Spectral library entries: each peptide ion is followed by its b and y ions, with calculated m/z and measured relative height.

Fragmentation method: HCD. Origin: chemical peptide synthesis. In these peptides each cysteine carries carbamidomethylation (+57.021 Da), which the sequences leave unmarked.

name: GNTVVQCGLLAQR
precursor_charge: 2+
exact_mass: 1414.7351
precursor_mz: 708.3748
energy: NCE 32
masses: [172.072, 175.119, 273.119, 303.178, 372.188, 374.215, 471.256, 473.250, 487.299, 600.383, 657.404, 817.435, 929.451, 945.493, 1044.562, 1143.630, 1244.678]
heights: [0.12, 0.08, 0.32, 0.07, 0.14, 0.19, 0.03, 0.02, 0.14, 0.05, 0.26, 0.47, 0.02, 0.80, 1.00, 0.15, 0.03]
annotation: ["b2+", "y1+", "b3+", "y2+", "b4+", "y3+", "b5+", "y8++", "y4+", "y5+", "y6+", "y7+", "b9+", "y8+", "y9+", "y10+", "y11+"]

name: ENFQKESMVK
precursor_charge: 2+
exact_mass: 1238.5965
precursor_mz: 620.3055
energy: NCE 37
masses: [147.113, 244.093, 246.181, 377.222, 391.161, 464.254, 498.763, 519.220, 555.784, 593.296, 647.315, 721.391, 776.357, 849.450, 863.389, 994.430, 996.518, 1093.498]
heights: [1.00, 0.63, 0.45, 0.14, 0.12, 0.43, 0.11, 0.04, 0.05, 0.38, 0.03, 0.59, 0.05, 0.18, 0.12, 0.03, 0.19, 0.03]
annotation: ["y1+", "b2+", "y2+", "y3+", "b3+", "y4+", "y8++", "b4+", "y9++", "y5+", "b5+", "y6+", "b6+", "y7+", "b7+", "b8+", "y8+", "b9+"]

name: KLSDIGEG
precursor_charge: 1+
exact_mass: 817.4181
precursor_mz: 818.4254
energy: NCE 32
masses: [242.186, 262.103, 329.218, 375.187, 444.245, 557.329, 577.246, 614.351, 743.393]
heights: [0.17, 0.13, 0.22, 0.17, 1.00, 0.73, 0.10, 0.15, 0.42]
annotation: ["b2+", "y3+", "b3+", "y4+", "b4+", "b5+", "y6+", "b6+", "b7+"]

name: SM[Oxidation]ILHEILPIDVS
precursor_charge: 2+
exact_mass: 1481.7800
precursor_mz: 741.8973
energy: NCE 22
masses: [205.118, 235.075, 320.145, 348.159, 477.260, 525.786, 530.282, 568.322, 582.328, 598.302, 639.842, 643.366, 689.376, 727.344, 840.428, 953.512, 1163.649, 1278.676]
heights: [0.09, 0.01, 0.05, 0.01, 0.02, 0.14, 0.55, 0.02, 0.04, 0.01, 0.70, 0.07, 0.43, 0.02, 0.15, 1.00, 0.12, 0.19]
annotation: ["y2+", "b2+", "y3+", "b3+", "b8++", "b9++", "y5+", "y10++", "b10++", "b5+", "b11++", "y6+", "b12++", "b6+", "b7+", "b8+", "b10+", "b11+"]

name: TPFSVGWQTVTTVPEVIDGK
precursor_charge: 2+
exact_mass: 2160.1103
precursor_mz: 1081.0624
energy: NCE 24
masses: [319.161, 432.245, 433.208, 532.277, 757.409, 775.377, 903.436, 957.525, 1058.573, 1103.552, 1157.641, 1258.689, 1386.747, 1404.716, 1629.848]
heights: [0.17, 0.17, 0.08, 0.17, 1.00, 0.08, 0.17, 0.17, 0.50, 0.17, 0.17, 0.17, 0.33, 0.25, 0.25]
annotation: ["y3+", "y4+", "b4+", "b5+", "y7+", "b7+", "b8+", "y9+", "y10+", "b10+", "y11+", "y12+", "y13+", "b13+", "y15+"]

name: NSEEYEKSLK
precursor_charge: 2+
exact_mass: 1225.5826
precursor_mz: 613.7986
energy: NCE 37
masses: [147.113, 202.082, 260.197, 331.125, 347.229, 384.219, 448.740, 460.167, 475.324, 513.261, 556.777, 604.366, 623.231, 752.273, 767.430, 896.472, 967.400, 1025.515, 1080.484, 1112.547]
heights: [0.88, 0.99, 0.27, 0.44, 0.89, 0.09, 0.07, 0.15, 0.75, 0.07, 0.30, 0.56, 0.03, 0.02, 1.00, 0.85, 0.08, 0.47, 0.01, 0.18]
annotation: ["y1+", "b2+", "y2+", "b3+", "y3+", "y6++", "y7++", "b4+", "y4+", "y8++", "y9++", "y5+", "b5+", "b6+", "y6+", "y7+", "b8+", "y8+", "b9+", "y9+"]

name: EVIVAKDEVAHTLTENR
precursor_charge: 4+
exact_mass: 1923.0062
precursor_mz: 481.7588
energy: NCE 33
masses: [175.119, 229.118, 289.162, 418.204, 435.725, 471.244, 471.576, 495.255, 519.252, 520.778, 528.278, 565.972, 585.299, 632.336, 642.813, 706.860, 733.384, 742.379, 791.913, 870.443, 941.480, 1040.548, 1169.591, 1284.618]
heights: [0.19, 0.17, 0.32, 0.17, 0.27, 0.17, 0.34, 0.59, 0.45, 0.12, 0.70, 0.34, 0.16, 0.47, 1.00, 0.54, 0.93, 0.70, 0.11, 0.21, 0.20, 0.06, 0.03, 0.03]
annotation: ["y1+", "b2+", "y2+", "y3+", "y7++", "y8++", "y12+++", "y13+++", "y4+", "y9++", "y14+++", "y15+++", "y10++", "y5+", "y11++", "y12++", "y6+", "y13++", "y14++", "y7+", "y8+", "y9+", "y10+", "y11+"]

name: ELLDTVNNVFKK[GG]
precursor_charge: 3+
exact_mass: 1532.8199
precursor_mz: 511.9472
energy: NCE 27
masses: [243.134, 261.156, 268.663, 318.197, 356.218, 375.219, 389.251, 432.240, 471.245, 481.775, 532.298, 536.319, 572.293, 589.812, 635.388, 637.343, 646.354, 671.361, 702.896, 749.430, 785.404, 863.473, 899.447, 962.542, 1063.589, 1178.616]
heights: [0.28, 0.23, 0.02, 0.02, 0.03, 0.03, 0.19, 0.08, 0.03, 0.08, 0.14, 1.00, 0.12, 0.24, 0.23, 0.06, 0.17, 0.04, 0.01, 0.24, 0.05, 0.47, 0.06, 0.07, 0.03, 0.02]
annotation: ["b2+", "y1+", "y3++", "y4++", "b3+", "y5++", "y2+", "y6++", "b4+", "y7++", "y8++", "y3+", "b5+", "y9++", "y4+", "b11++", "y10++", "b6+", "y11++", "y5+", "b7+", "y6+", "b8+", "y7+", "y8+", "y9+"]

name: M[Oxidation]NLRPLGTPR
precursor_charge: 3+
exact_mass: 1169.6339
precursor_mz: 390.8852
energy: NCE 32
masses: [136.589, 175.119, 187.113, 262.086, 272.172, 320.692, 373.219, 375.170, 398.743, 430.241, 450.242, 455.285, 512.307, 531.271, 543.325, 640.378, 798.429]
heights: [0.06, 0.45, 0.03, 0.10, 0.63, 0.28, 0.13, 0.02, 0.69, 0.95, 0.23, 0.92, 0.73, 0.10, 0.27, 1.00, 0.02]
annotation: ["y2++", "y1+", "y3++", "b2+", "y2+", "y6++", "y3+", "b3+", "y7++", "y4+", "b8++", "y8++", "y9++", "b4+", "y5+", "y6+", "b7+"]

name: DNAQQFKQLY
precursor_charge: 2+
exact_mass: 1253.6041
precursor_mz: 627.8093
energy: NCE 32
masses: [182.081, 230.077, 295.165, 301.114, 416.701, 423.224, 429.173, 480.730, 551.319, 557.231, 698.387, 704.300, 826.446, 832.395, 954.504, 960.453, 1025.542, 1073.537]
heights: [0.69, 1.00, 0.20, 0.50, 0.06, 0.06, 0.18, 0.04, 0.24, 0.20, 0.14, 0.24, 0.09, 0.12, 0.03, 0.62, 0.03, 0.08]
annotation: ["y1+", "b2+", "y2+", "b3+", "b7++", "y3+", "b4+", "b8++", "y4+", "b5+", "y5+", "b6+", "y6+", "b7+", "y7+", "b8+", "y8+", "b9+"]

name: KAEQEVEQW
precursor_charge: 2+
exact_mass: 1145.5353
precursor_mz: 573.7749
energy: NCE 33
masses: [200.139, 205.097, 293.645, 329.182, 333.156, 343.179, 407.701, 457.241, 586.283, 685.352, 814.394, 942.453]
heights: [0.05, 1.00, 0.04, 0.14, 0.11, 0.02, 0.01, 0.08, 0.24, 0.28, 0.20, 0.14]
annotation: ["b2+", "y1+", "b5++", "b3+", "y2+", "b6++", "b7++", "b4+", "b5+", "b6+", "b7+", "b8+"]

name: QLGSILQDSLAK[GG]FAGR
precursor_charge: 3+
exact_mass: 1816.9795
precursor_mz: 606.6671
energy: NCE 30
masses: [175.119, 232.140, 242.150, 303.178, 346.696, 382.214, 450.246, 482.272, 499.287, 539.786, 603.815, 660.357, 692.384, 763.421, 788.926, 845.468, 876.505, 942.489, 963.537, 1078.564, 1206.623]
heights: [0.14, 0.27, 0.30, 0.20, 0.23, 0.16, 0.79, 0.22, 0.16, 0.10, 0.27, 0.68, 0.58, 1.00, 0.37, 0.12, 0.24, 0.14, 0.26, 0.57, 0.23]
annotation: ["y1+", "y2+", "b2+", "y3+", "y5++", "y6++", "y4+", "y8++", "b5+", "y9++", "y10++", "y11++", "y5+", "y6+", "y14++", "y15++", "y7+", "b9+", "y8+", "y9+", "y10+"]

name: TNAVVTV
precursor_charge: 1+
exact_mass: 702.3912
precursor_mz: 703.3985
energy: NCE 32
masses: [216.098, 219.134, 287.135, 318.202, 386.203, 485.272, 586.320]
heights: [0.26, 0.06, 1.00, 0.02, 0.49, 0.06, 0.03]
annotation: ["b2+", "y2+", "b3+", "y3+", "b4+", "b5+", "b6+"]

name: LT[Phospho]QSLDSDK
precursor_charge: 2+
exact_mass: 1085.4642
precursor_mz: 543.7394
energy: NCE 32
masses: [147.113, 262.140, 295.105, 349.172, 396.690, 464.199, 577.283, 664.315, 792.373, 973.387]
heights: [0.20, 0.10, 0.10, 0.47, 0.03, 0.42, 0.29, 1.00, 0.40, 0.05]
annotation: ["y1+", "y2+", "b2+", "y3+", "y7++", "y4+", "y5+", "y6+", "y7+", "y8+"]